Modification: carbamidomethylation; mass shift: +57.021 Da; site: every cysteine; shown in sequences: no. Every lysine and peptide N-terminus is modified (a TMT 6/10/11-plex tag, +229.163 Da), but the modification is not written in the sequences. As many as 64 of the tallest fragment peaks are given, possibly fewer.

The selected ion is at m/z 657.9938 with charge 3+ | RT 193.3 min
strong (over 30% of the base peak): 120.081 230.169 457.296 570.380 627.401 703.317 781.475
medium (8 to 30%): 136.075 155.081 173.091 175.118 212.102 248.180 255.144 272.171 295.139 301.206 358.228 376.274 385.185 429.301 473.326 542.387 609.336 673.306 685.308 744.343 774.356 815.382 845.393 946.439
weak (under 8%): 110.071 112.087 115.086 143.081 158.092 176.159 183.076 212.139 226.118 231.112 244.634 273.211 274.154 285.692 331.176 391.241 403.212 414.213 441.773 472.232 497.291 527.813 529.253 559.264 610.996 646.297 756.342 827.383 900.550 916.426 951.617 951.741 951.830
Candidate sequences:
* AGVLGPGFTAAGSSS[Phospho]MPR	likely, 75%
* AGVLGPGFTAAGSS[Phospho]SMPR	long shot, 15%
* AGVLGPGFTAAGS[Phospho]SSMPR	long shot, 5%
From protein: 1,3-beta-glucan synthase (CHLRE_13g574900v5, A0A2K3CZX6)
Precursor neutral mass: 1970.960 Da
Fragment annotation under the best match:
112.087	Imm-R-NH3
115.086	internal AA-CO
120.081	Imm-F
143.081	internal AA
155.081	internal GP
158.092	y1-NH3
173.091	internal TA
175.118	y1
212.102	internal GPG
230.169	cleaved tag
255.144	y2-NH3
272.171	y2
273.211	a1
301.206	b1
358.228	b2
403.212	y3
429.301	a3
457.296	b3
472.232	y4-H3PO4
542.387	a4
559.264	y5-H3PO4
570.380	b4
627.401	b5
646.297	y6-H3PO4
703.317	y7-H3PO4
774.356	y8-H3PO4
781.475	b7
845.393	y9-H3PO4
946.439	y10-H3PO4

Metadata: The sample was prepared from Chlamydomonas reinhardtii. Sample details: method: TMT 6-plex, Q Exactive Plus. Protease used: trypsin. Fragmentation | HCD.